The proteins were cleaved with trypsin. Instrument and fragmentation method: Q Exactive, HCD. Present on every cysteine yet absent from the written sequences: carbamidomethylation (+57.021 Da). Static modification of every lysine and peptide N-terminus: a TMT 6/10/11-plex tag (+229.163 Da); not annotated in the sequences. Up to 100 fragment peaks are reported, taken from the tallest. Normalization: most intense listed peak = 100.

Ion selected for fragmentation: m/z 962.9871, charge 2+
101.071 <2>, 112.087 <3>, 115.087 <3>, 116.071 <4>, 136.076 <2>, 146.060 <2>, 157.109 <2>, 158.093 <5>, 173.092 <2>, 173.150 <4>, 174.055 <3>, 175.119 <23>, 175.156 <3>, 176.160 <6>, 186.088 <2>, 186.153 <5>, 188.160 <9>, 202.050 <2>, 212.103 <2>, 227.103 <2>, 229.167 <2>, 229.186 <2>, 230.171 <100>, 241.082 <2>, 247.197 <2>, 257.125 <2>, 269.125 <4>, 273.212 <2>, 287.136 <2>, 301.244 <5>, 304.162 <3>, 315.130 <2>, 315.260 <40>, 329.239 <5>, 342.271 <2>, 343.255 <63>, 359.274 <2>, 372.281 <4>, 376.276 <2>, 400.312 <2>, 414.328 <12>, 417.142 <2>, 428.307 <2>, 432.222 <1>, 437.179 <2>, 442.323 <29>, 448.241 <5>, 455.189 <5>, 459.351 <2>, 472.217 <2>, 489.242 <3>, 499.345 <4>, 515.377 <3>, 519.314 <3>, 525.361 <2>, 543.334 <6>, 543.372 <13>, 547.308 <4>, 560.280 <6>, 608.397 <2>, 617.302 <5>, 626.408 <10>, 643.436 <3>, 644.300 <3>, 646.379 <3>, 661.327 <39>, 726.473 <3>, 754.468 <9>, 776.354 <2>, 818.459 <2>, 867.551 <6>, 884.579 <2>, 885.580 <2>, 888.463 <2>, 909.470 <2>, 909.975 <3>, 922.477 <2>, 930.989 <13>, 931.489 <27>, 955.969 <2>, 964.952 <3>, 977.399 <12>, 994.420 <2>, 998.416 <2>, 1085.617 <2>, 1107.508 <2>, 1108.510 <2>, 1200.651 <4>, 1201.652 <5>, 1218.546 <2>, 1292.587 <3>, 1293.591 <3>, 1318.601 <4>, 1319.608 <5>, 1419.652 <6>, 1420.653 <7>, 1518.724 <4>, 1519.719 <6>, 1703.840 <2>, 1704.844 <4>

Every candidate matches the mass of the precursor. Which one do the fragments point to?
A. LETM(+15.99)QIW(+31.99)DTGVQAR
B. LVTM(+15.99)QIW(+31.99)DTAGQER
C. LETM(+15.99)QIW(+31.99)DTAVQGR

The answer is B, LVTM(+15.99)QIW(+31.99)DTAGQER.

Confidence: 0.90
Marked peaks: y1 175.119 | y2 304.162 | y3 432.222 | y4 489.242 | y5 560.280 | y6 661.327 | y7 776.354 | y8 994.420 | y9 1107.508 | b1 343.255 | b2 442.323 | b3 543.372 | b5 818.459 | y1-H2O 157.109 | y1-NH3 158.093 | y2-NH3 287.136 | y4-NH3 472.217 | y6-NH3 644.300 | y8-NH3 977.399 | y10-NH3 1218.546 | y11-CH4SO 1318.601 | y12-CH4SO 1419.652 | y13-CH4SO 1518.724 | b3-H2O 525.361 | b4-CH4SO 626.408 | b5-CH4SO 754.468 | b6-CH4SO 867.551 | b7-CH4SO 1085.617 | b8-CH4SO 1200.651 | a1 315.260 | a2 414.328 | a3 515.377 | prec-CH4SO²⁺ 930.989 | int. TA 173.092 | int. GQ 186.088 | int. AGQ 257.125 | int. GQE 315.130 | Q immonium 101.071 | R-NH3 immonium 112.087 | tag ion 230.171 | prec-CH4SO²⁺+i 931.489 | y9+i 1108.510 | b8-CH4SO+i 1201.652 | y11-CH4SO+i 1319.608 | y12-CH4SO+i 1420.653 | y13-CH4SO+i 1519.719